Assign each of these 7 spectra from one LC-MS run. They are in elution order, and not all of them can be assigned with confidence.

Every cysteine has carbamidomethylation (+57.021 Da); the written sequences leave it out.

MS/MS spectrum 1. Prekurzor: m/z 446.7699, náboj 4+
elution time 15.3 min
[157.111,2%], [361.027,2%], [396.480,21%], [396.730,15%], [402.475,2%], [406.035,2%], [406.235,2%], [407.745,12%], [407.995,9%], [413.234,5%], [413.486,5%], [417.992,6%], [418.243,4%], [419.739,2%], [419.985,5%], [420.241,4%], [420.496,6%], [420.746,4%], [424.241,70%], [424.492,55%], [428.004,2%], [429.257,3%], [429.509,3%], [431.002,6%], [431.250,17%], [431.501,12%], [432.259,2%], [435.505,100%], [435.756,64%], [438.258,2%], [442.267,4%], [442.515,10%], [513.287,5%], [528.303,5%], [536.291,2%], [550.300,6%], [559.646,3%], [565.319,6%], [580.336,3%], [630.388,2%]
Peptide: unassigned

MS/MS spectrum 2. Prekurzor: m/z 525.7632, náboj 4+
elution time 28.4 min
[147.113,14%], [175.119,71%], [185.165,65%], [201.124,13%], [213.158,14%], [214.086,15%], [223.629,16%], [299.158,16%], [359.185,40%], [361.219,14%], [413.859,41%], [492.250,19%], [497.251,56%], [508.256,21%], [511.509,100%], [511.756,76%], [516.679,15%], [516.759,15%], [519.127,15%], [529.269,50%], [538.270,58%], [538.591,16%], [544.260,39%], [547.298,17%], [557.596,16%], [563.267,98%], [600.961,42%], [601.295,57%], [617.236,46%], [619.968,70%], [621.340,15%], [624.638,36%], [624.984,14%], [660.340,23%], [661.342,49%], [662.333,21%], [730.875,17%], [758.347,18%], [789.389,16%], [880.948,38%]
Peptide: unassigned

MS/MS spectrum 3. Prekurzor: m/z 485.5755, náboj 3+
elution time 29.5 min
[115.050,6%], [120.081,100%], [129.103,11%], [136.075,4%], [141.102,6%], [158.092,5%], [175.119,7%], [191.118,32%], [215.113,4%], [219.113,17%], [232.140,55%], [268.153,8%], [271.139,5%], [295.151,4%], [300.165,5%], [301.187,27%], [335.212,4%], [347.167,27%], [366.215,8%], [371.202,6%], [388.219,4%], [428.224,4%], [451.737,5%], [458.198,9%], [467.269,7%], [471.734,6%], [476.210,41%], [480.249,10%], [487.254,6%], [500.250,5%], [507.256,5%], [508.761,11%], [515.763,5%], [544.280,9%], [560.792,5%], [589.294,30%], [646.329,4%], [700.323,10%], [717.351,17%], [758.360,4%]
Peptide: unknown

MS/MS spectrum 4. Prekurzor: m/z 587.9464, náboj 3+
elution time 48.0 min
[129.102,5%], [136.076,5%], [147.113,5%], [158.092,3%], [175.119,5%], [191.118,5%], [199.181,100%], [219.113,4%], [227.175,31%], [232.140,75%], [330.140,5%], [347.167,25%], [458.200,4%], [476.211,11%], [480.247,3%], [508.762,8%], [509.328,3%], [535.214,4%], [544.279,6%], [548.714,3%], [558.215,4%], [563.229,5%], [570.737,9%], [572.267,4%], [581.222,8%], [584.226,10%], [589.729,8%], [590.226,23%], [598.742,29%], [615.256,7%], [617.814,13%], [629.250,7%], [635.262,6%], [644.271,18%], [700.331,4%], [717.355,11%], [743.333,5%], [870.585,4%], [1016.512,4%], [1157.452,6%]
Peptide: none found

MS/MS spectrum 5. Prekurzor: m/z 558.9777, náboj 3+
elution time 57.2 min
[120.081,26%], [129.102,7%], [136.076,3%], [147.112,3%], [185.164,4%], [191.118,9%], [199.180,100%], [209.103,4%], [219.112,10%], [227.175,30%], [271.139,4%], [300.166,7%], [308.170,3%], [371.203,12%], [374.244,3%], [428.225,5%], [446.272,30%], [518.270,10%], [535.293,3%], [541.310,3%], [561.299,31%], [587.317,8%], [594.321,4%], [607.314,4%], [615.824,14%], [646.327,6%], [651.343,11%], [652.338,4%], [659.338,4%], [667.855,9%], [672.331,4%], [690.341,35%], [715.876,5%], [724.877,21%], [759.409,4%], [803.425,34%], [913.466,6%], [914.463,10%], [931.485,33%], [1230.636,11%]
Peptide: no peptide assigned

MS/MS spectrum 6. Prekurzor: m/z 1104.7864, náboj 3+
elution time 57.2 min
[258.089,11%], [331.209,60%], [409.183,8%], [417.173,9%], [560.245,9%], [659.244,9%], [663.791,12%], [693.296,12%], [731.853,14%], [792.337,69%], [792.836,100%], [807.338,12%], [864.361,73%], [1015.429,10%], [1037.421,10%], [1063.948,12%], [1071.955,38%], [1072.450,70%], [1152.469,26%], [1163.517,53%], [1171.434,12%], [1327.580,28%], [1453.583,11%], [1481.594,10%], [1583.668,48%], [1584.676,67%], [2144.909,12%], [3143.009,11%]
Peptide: GFFGPDCTQCPGGFSNPCYGK(+114.04)GNCSDGVR
Confidence: 90%
Assigned peaks:
331.21 → y3 +GVR
693.30 → y6 +CSD
807.34 → y7 +N
864.36 → y8 +G
1163.52 → y10 +GK(+114.04)
663.79 → y11++ +Y
1583.67 → y13 +PC
792.34 → y13++
1071.96 → y19++
409.18 → b4
258.09 → CP internal
417.17 → FGPD internal
560.25 → PGGFSN internal
792.84 → y13++ M+1
1072.45 → y19++ M+1
1584.68 → y13 M+1

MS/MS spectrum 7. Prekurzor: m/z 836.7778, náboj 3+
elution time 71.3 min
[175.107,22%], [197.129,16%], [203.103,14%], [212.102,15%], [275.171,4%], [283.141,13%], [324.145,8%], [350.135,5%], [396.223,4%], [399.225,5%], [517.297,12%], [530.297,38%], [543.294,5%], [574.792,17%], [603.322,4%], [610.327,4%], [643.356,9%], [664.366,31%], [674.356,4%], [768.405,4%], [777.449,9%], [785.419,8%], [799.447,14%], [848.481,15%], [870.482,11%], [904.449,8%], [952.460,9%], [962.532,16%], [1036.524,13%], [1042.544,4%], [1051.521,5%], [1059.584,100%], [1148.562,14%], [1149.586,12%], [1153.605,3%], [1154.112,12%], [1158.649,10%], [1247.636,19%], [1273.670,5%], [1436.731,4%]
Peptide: not identified

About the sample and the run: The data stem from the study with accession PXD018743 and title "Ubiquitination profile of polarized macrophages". Sample organism: Mus musculus. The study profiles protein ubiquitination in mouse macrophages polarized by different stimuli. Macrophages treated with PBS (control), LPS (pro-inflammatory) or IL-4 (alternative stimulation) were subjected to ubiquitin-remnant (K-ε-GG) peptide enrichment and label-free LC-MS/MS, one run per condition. The sample: material: macrophages; treatment: vehicle (PBS); extract: K-ε-GG ubiquitin remnant peptide enrichment. The protease used was trypsin. Spectra were acquired by HCD fragmentation; the instrument was Q Exactive.